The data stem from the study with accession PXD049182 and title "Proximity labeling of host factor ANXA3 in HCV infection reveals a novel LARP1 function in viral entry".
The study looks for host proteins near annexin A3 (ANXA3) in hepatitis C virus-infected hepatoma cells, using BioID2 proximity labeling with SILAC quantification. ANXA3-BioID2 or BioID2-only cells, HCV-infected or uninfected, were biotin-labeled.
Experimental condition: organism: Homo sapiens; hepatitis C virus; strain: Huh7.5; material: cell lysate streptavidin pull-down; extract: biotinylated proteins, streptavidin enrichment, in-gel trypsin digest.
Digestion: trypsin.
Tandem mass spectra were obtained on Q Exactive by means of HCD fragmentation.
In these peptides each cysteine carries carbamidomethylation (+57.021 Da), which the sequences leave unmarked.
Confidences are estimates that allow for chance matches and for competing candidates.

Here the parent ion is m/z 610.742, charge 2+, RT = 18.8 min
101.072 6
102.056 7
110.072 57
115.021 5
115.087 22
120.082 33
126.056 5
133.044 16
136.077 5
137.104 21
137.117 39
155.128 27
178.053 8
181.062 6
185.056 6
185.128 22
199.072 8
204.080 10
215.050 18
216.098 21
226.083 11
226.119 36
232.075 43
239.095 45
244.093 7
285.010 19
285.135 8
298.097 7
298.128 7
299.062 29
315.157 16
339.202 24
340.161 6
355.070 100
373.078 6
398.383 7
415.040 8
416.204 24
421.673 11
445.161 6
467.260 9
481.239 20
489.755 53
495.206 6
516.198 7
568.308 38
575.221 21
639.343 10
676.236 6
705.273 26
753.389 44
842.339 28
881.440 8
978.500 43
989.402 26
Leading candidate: ACFHCETCK[+8.0142], 0.99
Modifications: a heavy SILAC label on K9; Molecular formula: C42[13C]6H73N13[15N]2O16S3; Backbone bonds with an ion: 8 of 8; Precursor neutral mass: 1219.469 Da; Order taken from the database: none
Peak identities:
- 102.06: immonium E
- 110.07: immonium H
- 120.08: immonium F
- 133.04: immonium C(cam)
- 137.12: y1-H2O
- 155.13: y1
- 204.08: a2
- 232.08: b2
- 298.13: y2-NH3
- 315.16: y2
- 416.20: y3
- 421.67: y6++
- 495.21: y7++
- 516.20: b4
- 575.22: y8++
- 676.24: b5
- 705.27: y5
- 842.34: y6
- 989.40: y7